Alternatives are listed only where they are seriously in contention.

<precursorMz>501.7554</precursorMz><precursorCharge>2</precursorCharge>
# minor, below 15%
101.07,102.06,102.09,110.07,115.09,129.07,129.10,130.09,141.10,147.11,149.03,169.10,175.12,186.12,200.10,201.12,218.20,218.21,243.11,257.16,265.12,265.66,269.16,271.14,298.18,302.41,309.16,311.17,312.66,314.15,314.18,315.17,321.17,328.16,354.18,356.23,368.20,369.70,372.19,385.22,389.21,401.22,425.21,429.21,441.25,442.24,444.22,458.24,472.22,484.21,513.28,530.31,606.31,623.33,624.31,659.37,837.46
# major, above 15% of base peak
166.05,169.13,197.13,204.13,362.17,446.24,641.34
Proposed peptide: K[+114.0429]AQAQPVM[+15.9949] 0.99
Mods: a diglycine remnant of ubiquitin on K1 and oxidation on M8 | Elemental formula: C41H71N13O14S | Calculated mass: 1001.4964 Da | Matched intensity: 61% | Cleavages seen: 6 of 7 | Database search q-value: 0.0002 | Protein match: ATP synthase peripheral stalk subunit b, mitochondrial (ATP5PB, P24539) | Location: 249-256 | Observed mass: 1001.496 Da | Residues whose order the peaks leave open: K1-A2
Ion assignments: y1 (166.05), y2 (265.12), y3 (362.17), b2 (314.18), b3 (442.24), b4 (513.28), b5 (641.34), b5++ (321.17), b6++ (369.70), b7 (837.46), y1-CH4SO (102.06), y2-CH4SO (201.12), y3-CH4SO (298.18), y4-H2O (472.22), b3-NH3 (425.21), b5-H2O (623.33), b5-NH3 (624.31), b5-NH3++ (312.66), int. PV-CO (169.13), int. PV (197.13), int. AQ (200.10), int. AQA (271.14), int. QAQ (328.16), imm(Q) (101.07)

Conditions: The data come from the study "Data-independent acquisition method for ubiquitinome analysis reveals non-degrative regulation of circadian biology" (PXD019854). Organism of origin: Homo sapiens. The sample: strain: U2OS; material: cells; treatment: MG132 (proteasome inhibitor); dose: 10 µM; time: 4 h; medium: DMEM with 10% fetal bovine serum; extract: diGly (K-ε-GG) antibody enrichment; fraction: pool P1. For digestion, trypsin was used. Data were collected with HCD fragmentation on Q Exactive.